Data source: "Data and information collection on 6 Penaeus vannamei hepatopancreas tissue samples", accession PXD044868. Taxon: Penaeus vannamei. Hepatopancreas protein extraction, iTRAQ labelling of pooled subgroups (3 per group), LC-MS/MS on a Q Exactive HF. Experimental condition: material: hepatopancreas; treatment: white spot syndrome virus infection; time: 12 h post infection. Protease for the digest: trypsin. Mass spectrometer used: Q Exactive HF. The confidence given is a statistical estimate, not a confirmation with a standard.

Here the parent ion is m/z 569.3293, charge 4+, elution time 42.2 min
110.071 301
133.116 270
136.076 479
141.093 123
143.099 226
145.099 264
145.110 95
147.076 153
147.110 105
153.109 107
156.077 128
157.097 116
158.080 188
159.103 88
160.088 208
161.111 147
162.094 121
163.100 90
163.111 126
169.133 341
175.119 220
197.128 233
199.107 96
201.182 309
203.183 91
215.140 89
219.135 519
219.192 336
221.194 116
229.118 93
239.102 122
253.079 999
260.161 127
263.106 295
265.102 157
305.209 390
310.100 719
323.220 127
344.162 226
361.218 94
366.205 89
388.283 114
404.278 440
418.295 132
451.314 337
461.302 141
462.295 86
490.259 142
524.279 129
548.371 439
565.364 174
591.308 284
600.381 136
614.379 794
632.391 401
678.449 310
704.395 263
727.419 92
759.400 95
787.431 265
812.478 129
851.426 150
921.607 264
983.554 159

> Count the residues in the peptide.
The peptide has 14 residues.

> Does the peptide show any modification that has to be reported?
Yes. To be listed: an iTRAQ 8-plex tag on the N-terminus, an iTRAQ 8-plex tag on K5 and oxidation on M8.

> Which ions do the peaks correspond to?
614.379 is b5++, 136.076 is immonium Y, 404.278 is b1, 632.391 is b3, 305.209 is cleaved tag, 591.308 is y5, 787.431 is y7-CH4SO, 704.395 is y6, 344.162 is int PVM(ox), 175.119 is y1, 983.554 is y9-CH4SO, 851.426 is y7, 490.259 is y4, 524.279 is y9++, 361.218 is y3

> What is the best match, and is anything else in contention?
(itraq8)-VLDYK(itraq8)PVM(ox)ITEVSR
Confidence in the match: very high